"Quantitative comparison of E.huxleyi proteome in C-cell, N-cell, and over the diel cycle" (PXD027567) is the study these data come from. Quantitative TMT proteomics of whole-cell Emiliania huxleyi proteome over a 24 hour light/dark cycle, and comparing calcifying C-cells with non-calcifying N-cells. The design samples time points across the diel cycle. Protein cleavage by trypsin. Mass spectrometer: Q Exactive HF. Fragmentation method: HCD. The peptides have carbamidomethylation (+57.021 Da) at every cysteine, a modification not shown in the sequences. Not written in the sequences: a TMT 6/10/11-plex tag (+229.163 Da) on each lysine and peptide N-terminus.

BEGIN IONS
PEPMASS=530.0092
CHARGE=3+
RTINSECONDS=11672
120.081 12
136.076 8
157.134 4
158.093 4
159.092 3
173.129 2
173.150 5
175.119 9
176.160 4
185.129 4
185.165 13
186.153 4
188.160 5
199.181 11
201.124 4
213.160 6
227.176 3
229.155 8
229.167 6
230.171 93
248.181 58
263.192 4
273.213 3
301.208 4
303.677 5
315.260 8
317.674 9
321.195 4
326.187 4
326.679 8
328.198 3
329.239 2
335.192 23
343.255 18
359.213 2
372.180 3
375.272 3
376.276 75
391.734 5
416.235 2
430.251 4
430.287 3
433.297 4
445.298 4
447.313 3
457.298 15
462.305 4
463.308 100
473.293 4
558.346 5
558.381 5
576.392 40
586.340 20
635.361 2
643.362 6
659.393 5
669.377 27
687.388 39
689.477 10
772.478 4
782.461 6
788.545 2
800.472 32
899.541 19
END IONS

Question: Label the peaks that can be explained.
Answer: 463.308 = y2; 230.171 = whole tag; 376.276 = y1; 576.392 = y3; 687.388 = b4; 800.472 = b5; 669.377 = b4-H2O; 586.340 = b3; 899.541 = b6; 343.255 = b1; 457.298 = b2; 185.165 = internal-IV-CO; 199.181 = internal-LL-CO; 689.477 = y4; 315.260 = a1; 213.160 = internal-IV; 782.461 = b5-H2O; 558.381 = y3-H2O; 659.393 = a4; 558.346 = a3; 772.478 = a5; 445.298 = y2-H2O; 201.124 = internal-LS; 227.176 = internal-LL; 173.129 = internal-LS-CO; 788.545 = y5

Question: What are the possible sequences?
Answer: LNETIVLLSK
How sure: firm
Could also be: -

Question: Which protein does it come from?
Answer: PSMD12/CSN4-like N-terminal domain-containing protein (EHUX00137_LOCUS13009, A0A7S3S3V0), residues 92 to 101; number of other genes with the same peptide: 3.

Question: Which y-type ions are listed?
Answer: y1, y2, y3, y4 and y5.